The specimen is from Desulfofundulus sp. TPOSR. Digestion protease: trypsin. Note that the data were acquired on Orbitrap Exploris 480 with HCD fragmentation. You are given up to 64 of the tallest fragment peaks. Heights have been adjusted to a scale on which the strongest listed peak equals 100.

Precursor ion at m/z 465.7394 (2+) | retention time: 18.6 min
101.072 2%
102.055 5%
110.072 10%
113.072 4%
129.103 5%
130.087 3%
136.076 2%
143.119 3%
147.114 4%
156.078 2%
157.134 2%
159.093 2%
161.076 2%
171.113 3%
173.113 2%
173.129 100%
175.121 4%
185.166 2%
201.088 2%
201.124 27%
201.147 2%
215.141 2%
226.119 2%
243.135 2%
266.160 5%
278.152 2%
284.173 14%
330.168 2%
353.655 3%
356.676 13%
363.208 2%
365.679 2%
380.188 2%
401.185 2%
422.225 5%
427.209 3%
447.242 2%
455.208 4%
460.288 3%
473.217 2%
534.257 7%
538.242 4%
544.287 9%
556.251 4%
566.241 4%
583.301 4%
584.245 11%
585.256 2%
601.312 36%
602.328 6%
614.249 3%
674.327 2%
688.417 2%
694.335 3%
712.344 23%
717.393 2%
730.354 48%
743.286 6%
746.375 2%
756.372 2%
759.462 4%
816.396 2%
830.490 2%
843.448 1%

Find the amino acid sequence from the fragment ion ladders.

Given a precursor m/z of 465.7394 and a charge of 2+, the neutral mass equals 929.464 Da.

The y-ion series, read from the C-terminus, with a start of 19.018 (water plus a proton):
y1 147.114: +128.096 = K
y2 284.173: +137.059 = H
y3 447.242: +163.069 = Y
y4 544.287: +97.045 = P
y5 601.312: +57.025 = G
y6 730.354: +129.042 = E
y7 843.448: +113.094 = L/I
Step from the last y ion to MH+: 87.02 = S

In the b series, reading runs from the N-terminus and begins at a proton (1.007):
b2 201.124: +200.117 = maybe L/I + S, or T + V; order not shown
b3 330.168: +129.044 = E

The matched peptide reads SLEGPYHK and has a calculated mass of 929.461 Da. The masses do not tell L from I, so that choice is not read from the ladders.

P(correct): 99%
Identified fragments: 102.055 is imm. E; 110.072 is imm. H; 129.103 is y1-H2O; 130.087 is y1-NH3; 136.076 is imm. Y; 147.114 is y1; 173.129 is a2; 201.124 is b2; 215.141 is int LE-CO; 243.135 is int LE; 284.173 is y2; 330.168 is b3; 356.676 is y6-H2O++; 365.679 is y6++; 422.225 is y7++; 447.242 is y3; 455.208 is int GPYH; 544.287 is y4; 601.312 is y5; 712.344 is y6-H2O; 730.354 is y6; 843.448 is y7